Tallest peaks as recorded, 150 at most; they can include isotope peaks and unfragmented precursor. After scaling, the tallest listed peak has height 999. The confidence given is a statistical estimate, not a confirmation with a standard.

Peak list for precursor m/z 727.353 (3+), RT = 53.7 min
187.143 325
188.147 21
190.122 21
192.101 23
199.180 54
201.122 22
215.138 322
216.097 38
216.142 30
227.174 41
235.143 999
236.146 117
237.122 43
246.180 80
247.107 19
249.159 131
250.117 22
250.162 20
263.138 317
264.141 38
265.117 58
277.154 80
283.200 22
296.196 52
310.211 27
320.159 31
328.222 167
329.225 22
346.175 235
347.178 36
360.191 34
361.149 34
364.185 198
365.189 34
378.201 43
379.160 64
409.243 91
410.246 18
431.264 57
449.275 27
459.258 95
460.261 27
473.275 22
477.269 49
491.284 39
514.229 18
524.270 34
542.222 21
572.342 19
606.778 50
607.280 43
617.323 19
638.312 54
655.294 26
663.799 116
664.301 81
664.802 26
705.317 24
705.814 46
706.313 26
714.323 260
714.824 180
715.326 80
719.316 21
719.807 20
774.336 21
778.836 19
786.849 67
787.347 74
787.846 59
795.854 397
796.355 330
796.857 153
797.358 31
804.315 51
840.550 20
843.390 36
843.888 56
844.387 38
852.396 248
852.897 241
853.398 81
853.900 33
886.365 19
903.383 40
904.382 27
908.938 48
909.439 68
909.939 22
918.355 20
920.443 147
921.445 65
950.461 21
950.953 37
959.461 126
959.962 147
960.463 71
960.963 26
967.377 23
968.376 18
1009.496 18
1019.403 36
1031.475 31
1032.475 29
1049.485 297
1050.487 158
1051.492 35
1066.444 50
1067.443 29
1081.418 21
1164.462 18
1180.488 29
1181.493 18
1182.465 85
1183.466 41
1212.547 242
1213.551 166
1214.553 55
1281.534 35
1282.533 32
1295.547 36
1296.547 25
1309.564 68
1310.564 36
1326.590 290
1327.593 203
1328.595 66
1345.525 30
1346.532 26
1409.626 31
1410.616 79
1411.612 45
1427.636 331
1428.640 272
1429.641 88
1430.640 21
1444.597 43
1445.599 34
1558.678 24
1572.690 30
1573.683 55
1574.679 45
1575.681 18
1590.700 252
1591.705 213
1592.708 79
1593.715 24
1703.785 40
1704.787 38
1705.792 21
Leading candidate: YVTLIYTNYEN[Ammonia-loss]GKNDYVK
Match confidence: fair, 70%
Runners-up: none in contention
Precursor neutral mass: 2179.037 Da
Matched peaks:
187.143 int(TL-CO)
188.147 int(TL-CO) 13C
199.180 int(LI-CO)
201.122 int(VT)
215.138 int(TL)
216.097 int(TN)
216.142 int(TL) 13C
227.174 int(LI)
235.143 a2
236.146 a2 13C
237.122 int(YT-CO)
246.180 y2
247.107 int(YT-H2O)
249.159 int(IY-CO)
250.162 int(IY-CO) 13C
263.138 b2
264.141 b2 13C
265.117 int(YT)
277.154 int(IY)
310.211 int(TLI-H2O)
328.222 int(TLI)
329.225 int(TLI) 13C
346.175 b3-H2O
347.178 b3-H2O 13C
360.191 int(IYT-H2O)
361.149 int(YTN-H2O)
364.185 b3
365.189 b3 13C
378.201 int(IYT)
379.160 int(YTN)
409.243 y3
410.246 y3 13C
449.275 a4
459.258 b4-H2O
460.261 b4-H2O 13C
477.269 b4
491.284 int(TLIY)
524.270 y4
542.222 int(YTNY)
572.342 b5-H2O
606.778 y10^2+
607.280 y10^2+ 13C
638.312 y5
663.799 y11^2+
664.301 y11^2+ 13C
664.802 y11^2+ 13C2
705.317 y12-H2O^2+
705.814 y12-NH3^2+
706.313 y12-NH3^2+ 13C
714.323 y12^2+
714.824 y12^2+ 13C
715.326 y12^2+ 13C2
786.849 y13-H2O^2+
787.347 y13-NH3^2+
787.846 y13-NH3^2+ 13C
795.854 y13^2+
796.355 y13^2+ 13C
796.857 y13^2+ 13C2
797.358 y13^2+ 13C3
843.390 y14-H2O^2+
843.888 y14-NH3^2+
844.387 y14-NH3^2+ 13C
852.396 y14^2+
852.897 y14^2+ 13C
853.398 y14^2+ 13C2
853.900 y14^2+ 13C3
908.938 y15^2+
909.439 y15^2+ 13C
909.939 y15^2+ 13C2
920.443 y8
921.445 y8 13C
950.461 y16-H2O^2+
950.953 y16-NH3^2+
959.461 y16^2+
959.962 y16^2+ 13C
960.463 y16^2+ 13C2
960.963 y16^2+ 13C3
1031.475 y9-H2O
1032.475 y9-H2O 13C
1049.485 y9
1050.487 y9 13C
1051.492 y9 13C2
1212.547 y10
1213.551 y10 13C
1214.553 y10 13C2
1309.564 y11-NH3
1310.564 y11-NH3 13C
1326.590 y11
1327.593 y11 13C
1328.595 y11 13C2
1409.626 y12-H2O
1410.616 y12-NH3
1411.612 y12-NH3 13C
1427.636 y12
1428.640 y12 13C
1429.641 y12 13C2
1430.640 y12 13C3
1572.690 y13-H2O
1573.683 y13-NH3
1574.679 y13-NH3 13C
1575.681 y13-NH3 13C2
1590.700 y13
1591.705 y13 13C
1592.708 y13 13C2
1593.715 y13 13C3
1703.785 y14
1704.787 y14 13C
1705.792 y14 13C2

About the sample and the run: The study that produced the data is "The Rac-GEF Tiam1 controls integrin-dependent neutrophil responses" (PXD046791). Species sampled: Mus musculus. The proteins underwent trypsin digestion. Instrument = Orbitrap Fusion Lumos; fragmentation = HCD.